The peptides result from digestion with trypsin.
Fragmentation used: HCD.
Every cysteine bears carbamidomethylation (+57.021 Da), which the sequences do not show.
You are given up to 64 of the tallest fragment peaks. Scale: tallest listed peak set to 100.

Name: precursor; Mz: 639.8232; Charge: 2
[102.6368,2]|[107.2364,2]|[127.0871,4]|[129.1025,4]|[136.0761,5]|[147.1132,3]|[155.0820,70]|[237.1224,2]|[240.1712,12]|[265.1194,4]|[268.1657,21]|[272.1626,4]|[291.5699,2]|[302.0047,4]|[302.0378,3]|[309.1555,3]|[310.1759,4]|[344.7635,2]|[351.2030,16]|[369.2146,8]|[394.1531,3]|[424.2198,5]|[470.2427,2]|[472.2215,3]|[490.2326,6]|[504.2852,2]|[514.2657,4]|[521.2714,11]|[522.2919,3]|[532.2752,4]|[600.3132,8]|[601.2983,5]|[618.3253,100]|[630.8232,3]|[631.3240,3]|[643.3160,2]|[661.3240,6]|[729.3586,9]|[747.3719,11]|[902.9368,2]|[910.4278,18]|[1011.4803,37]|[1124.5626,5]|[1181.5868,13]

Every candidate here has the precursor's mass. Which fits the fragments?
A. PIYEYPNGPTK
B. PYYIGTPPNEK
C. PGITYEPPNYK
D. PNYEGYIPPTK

PGITYEPPNYK, choice C.

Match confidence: 0.99
Marked peaks:
- 127.0871: a2
- 129.1025: y1-H2O
- 136.0761: imm Y
- 147.1132: y1
- 155.0820: b2
- 237.1224: internal-TY-CO
- 240.1712: a3
- 265.1194: internal-TY
- 268.1657: b3
- 272.1626: internal-GIT
- 309.1555: internal-PPN
- 310.1759: y2
- 351.2030: b4-H2O
- 369.2146: b4
- 424.2198: y3
- 472.2215: internal-PPNY
- 504.2852: a5
- 514.2657: b5-H2O
- 521.2714: y4
- 532.2752: b5
- 601.2983: y5-NH3
- 618.3253: y5
- 630.8232: precursor-H2O^2
- 631.3240: precursor-H2O^2 13C
- 643.3160: b6-H2O
- 661.3240: b6
- 729.3586: y6-H2O
- 747.3719: y6
- 910.4278: y7
- 1011.4803: y8
- 1124.5626: y9
- 1181.5868: y10